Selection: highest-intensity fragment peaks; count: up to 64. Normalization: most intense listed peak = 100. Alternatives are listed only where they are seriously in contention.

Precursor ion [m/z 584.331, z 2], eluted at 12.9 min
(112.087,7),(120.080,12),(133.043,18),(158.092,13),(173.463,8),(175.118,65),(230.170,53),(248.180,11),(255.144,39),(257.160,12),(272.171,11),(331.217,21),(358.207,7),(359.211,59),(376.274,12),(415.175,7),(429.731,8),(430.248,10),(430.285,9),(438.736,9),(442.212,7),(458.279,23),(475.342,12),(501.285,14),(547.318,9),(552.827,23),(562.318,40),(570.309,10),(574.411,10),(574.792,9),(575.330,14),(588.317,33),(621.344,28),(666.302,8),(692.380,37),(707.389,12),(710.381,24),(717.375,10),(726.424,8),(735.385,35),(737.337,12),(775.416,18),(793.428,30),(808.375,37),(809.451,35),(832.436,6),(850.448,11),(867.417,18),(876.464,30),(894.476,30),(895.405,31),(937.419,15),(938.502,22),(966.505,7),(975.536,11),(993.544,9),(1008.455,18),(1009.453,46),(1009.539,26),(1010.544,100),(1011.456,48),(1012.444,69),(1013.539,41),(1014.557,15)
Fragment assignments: y1 (175.12), y5 (547.32), y6 (710.38), y7 (809.45), b1 (359.21), b2 (458.28), b3 (621.34), b4 (692.38), b5 (793.43), b6 (894.48), b7 (993.54), y1-NH3 (158.09), y2-NH3 (257.16), y3-NH3 (358.21), b5-H2O (775.42), b6-H2O (876.46), b7-H2O (975.54), a1 (331.22), a2 (430.29), prec-H2O 2+ (575.33), Imm-R-NH3 (112.09), tag ion (230.17)
Best candidate: [TMT6plex]-EVYATTVR
Match probability: 99%
Molecular formula: C49[13C]4H87N12[15N]O16 | Calculated monoisotopic mass: 1166.6498 Da | From protein: RmlD-like substrate binding domain-containing protein (CTHT_0047820, G0SAU5) | Position in protein: 36-43 | Stretches of unproven order: none
Probably mixed in: [TMT6plex]-EAASFC[Carbamidomethyl]PR (2+), giving y2 (272.17), b2 (430.25), b3 (501.29), b4 (588.32), y5 (666.30), b5 (735.39), y6 (737.34), y7 (808.38)

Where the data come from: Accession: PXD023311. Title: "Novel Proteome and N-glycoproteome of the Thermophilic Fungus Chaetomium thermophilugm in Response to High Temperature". The sample was sourced from Thermochaetoides thermophila. Experimental condition: strain: CGMCC 3.17990; material: mycelium; medium: CCM medium; time: 3 days growth; temperature: 30, 50 and 55 °C mixed in one TMT set; fraction: 17. The digest was prepared with trypsin. The spectra come from Q Exactive Plus, and fragmentation was by HCD.